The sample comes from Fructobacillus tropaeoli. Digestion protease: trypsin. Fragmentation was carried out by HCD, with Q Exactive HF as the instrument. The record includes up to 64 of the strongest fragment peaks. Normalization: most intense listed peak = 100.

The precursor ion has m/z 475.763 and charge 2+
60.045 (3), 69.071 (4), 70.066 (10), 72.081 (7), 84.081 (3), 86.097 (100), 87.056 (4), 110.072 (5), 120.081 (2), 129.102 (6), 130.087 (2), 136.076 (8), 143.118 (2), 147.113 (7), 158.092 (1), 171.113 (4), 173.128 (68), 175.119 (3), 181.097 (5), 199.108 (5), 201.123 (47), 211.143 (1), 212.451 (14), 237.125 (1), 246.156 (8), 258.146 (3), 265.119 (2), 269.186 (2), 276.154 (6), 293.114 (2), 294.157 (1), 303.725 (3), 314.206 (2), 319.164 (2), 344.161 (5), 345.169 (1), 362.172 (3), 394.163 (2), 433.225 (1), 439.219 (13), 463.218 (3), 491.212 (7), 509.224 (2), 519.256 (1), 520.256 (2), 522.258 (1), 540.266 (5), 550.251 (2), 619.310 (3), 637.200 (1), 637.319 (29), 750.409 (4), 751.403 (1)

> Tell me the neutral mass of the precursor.
949.511 Da. Working: subtract the proton mass 1.00728 from the m/z, then multiply by 2.

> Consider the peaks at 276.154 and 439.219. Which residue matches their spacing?
Observed difference: 163.065. Matching residue: tyrosine (Y). Residue mass: 163.063.

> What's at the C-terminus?
That is lysine (K).

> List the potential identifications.
SLIPTYEK
Posterior probability: 99%
Next best: nothing close

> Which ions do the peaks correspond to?
  147.113 y1
  276.154 y2
  439.219 y3
  540.266 y4
  637.319 y5
  319.164 y5^2
  750.409 y6
  201.123 b2
  314.206 b3
  129.102 y1-H2O
  130.087 y1-NH3
  258.146 y2-H2O
  522.258 y4-H2O
  619.310 y5-H2O
  60.045 a1
  173.128 a2
  171.113 int. PT-CO
  181.097 int. PT-H2O
  199.108 int. PT
  211.143 int. IP
  237.125 int. TY-CO
  265.119 int. TY
  293.114 int. YE
  344.161 int. PTY-H2O
  362.172 int. PTY
  394.163 int. TYE
  491.212 int. PTYE
  70.066 imm(P)
  84.081 imm(K-NH3)
  86.097 imm(L/I)
  136.076 imm(Y)